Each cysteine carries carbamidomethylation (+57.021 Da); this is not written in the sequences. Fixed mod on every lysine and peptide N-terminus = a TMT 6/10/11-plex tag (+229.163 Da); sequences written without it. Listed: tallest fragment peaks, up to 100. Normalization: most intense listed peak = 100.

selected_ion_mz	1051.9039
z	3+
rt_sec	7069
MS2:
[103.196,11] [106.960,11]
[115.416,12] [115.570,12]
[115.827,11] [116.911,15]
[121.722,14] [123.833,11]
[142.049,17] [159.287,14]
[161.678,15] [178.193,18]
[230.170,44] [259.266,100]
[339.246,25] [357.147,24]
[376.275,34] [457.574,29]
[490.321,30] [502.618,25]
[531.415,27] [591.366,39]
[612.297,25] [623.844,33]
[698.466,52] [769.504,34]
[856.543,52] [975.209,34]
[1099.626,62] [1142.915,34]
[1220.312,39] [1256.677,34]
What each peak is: {"whole tag": 230.170, "y1": 376.275, "y2": 490.321, "y3": 591.366, "b4": 698.466, "b5": 769.504, "b6": 856.543, "b8": 1099.626}
First choice: IELIASENFVSEAVM(ox)EAQGSVLTNK
ID confidence: 0.90
Calculated monoisotopic mass: 3152.6681 Da
Error: +6.9 ppm
Bond coverage: 7 of 24
Protein match: Serine hydroxymethyltransferase (glyA, P39148)
Protein positions: 26-50
Protein's organism: Bacillus subtilis
Order not shown by the fragments: I1-I4, E7-N8, F9-L22

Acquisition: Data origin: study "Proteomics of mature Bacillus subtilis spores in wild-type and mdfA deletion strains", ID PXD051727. The sample originates from Bacillus subtilis PY79. Conditions of this sample: strain: PY79; material: mature spores; extract: high pH reversed-phase peptide fraction; fraction: 5. Digestion enzyme: trypsin. The mass spectrometer used for acquisition was Orbitrap Fusion.